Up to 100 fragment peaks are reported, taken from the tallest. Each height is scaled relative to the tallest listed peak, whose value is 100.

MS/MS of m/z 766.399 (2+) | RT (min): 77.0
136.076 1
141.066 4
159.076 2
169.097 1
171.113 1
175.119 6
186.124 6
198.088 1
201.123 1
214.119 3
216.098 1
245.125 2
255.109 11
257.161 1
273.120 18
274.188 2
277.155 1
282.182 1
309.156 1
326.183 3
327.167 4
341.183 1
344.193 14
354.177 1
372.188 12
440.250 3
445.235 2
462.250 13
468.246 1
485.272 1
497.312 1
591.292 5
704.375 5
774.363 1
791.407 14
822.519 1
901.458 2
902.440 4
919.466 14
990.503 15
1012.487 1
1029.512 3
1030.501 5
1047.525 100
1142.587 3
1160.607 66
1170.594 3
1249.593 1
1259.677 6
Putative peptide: GTNVIGAQSLEGMVR
Match probability: 0.99
PTMs: none
Theoretical neutral mass: 1530.7824 Da
Intensity explained: 92%
Measured neutral mass: 1530.783 Da
Order not fixed by the main ion series: G1-T2, G12-M13
Peak annotations: 1047.525: y(10); 1160.607: y(11); 273.120: b(3); 990.503: y(9); 791.407: y(7); 344.193: a(4); 919.466: y(8); 462.250: y(4); 372.188: b(4); 255.109: b(3)-H2O; 186.124: int NV-CO; 1259.677: y(12); 175.119: y(1); 1030.501: y(10)-NH3; 704.375: y(6); 591.292: y(5); 902.440: y(8)-NH3; 141.066: b(2)-H2O; 1029.512: y(10)-H2O; 214.119: int NV; 901.458: y(8)-H2O; 245.125: a(3); 274.188: y(2); 159.076: b(2); 216.098: int TN; 485.272: b(5); 171.113: int IG; 354.177: b(4)-H2O; 257.161: y(2)-NH3; 201.123: int SL; 198.088: int TN-H2O; 468.246: b(5)-NH3

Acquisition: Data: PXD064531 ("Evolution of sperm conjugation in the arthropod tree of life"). Sample conditions: organism: Cuerna striata; material: spermatostyles (pooled from several males); extract: SDS-PAGE gel slice, in-gel tryptic digest; fraction: gel slice 3. Digestion of the proteins employed trypsin. Data acquired on Orbitrap Fusion Lumos.